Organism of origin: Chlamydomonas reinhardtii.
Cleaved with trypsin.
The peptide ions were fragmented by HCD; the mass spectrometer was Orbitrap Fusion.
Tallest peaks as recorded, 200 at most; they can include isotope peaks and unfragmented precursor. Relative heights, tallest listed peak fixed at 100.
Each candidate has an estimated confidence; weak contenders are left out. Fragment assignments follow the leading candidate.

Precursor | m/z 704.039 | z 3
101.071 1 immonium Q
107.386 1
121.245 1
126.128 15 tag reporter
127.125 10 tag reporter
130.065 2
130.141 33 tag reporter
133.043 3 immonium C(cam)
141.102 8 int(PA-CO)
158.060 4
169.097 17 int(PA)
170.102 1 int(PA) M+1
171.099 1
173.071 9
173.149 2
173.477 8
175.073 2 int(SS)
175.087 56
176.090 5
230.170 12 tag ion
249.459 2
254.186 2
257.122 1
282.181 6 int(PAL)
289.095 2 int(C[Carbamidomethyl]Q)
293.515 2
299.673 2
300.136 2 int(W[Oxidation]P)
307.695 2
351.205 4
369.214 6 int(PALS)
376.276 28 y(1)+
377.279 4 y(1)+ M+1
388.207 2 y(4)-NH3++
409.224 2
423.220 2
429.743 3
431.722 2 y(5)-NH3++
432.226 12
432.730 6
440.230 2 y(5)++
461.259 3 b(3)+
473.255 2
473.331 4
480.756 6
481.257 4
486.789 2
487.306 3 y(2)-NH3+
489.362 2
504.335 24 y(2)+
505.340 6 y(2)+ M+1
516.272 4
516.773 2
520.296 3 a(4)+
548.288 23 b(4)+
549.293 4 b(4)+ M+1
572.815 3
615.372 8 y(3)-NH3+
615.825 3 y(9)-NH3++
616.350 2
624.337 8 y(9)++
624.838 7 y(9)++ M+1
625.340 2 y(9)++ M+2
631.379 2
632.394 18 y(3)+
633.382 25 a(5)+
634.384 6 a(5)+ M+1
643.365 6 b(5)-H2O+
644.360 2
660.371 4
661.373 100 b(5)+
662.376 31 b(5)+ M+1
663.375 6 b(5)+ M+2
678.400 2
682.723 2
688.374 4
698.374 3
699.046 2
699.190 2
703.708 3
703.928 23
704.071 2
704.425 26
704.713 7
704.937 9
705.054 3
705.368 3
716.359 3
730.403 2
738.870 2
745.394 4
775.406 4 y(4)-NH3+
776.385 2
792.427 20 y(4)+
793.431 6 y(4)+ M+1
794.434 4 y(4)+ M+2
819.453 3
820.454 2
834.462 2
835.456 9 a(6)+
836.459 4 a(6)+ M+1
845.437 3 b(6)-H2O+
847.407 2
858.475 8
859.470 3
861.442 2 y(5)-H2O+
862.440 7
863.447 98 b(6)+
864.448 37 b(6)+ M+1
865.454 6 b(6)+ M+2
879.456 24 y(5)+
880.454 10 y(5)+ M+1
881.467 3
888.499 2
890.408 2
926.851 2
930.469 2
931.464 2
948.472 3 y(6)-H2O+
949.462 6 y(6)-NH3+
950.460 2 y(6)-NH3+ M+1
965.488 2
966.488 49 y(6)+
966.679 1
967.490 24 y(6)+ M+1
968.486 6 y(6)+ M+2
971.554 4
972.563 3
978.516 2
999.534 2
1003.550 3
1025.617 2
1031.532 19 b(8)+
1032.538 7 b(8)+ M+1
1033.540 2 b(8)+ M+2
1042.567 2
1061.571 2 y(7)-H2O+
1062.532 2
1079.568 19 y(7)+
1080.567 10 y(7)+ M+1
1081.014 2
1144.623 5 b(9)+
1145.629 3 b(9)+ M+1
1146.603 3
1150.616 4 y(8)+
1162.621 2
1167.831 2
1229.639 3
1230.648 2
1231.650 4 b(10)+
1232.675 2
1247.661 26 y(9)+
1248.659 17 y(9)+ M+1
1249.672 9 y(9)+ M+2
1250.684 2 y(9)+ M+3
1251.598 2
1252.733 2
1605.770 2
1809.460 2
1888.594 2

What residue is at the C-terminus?
Lysine, K.

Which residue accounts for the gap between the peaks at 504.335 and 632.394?
Delta = 128.059; match: glutamine (Q) (residue mass 128.059).

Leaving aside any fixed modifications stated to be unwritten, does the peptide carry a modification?
Yes; a TMT 6/10/11-plex tag on the N-terminus, oxidation on W6, carbamidomethylation on C12 and a TMT 6/10/11-plex tag on K15.

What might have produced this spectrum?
{"[TMT6plex]-GSSSLW[Oxidation]PALSSC[Carbamidomethyl]QQK[TMT6plex]": "90%"}